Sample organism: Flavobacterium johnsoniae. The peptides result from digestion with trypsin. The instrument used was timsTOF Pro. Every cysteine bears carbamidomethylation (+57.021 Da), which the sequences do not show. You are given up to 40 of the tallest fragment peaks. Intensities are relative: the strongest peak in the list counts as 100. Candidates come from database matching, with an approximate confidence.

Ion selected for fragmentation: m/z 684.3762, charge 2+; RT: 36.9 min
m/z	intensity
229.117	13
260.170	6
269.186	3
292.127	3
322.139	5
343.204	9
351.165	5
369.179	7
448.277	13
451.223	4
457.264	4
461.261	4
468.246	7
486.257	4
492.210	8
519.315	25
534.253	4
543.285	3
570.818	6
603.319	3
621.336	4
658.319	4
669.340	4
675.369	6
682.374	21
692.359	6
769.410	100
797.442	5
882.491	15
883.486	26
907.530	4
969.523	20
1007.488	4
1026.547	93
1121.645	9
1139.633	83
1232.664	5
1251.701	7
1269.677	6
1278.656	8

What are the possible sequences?
VELGSLSYASTIK - 99%

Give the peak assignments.
229.12 is b2+; 322.14 is internal SYA; 448.28 is y4+; 468.25 is b5-H2O+; 486.26 is b5+; 519.32 is y5+; 675.37 is precursor-H2O++; 682.37 is y6+; 769.41 is y7+; 882.49 is y8+; 969.52 is y9+; 1026.55 is y10+; 1139.63 is y11+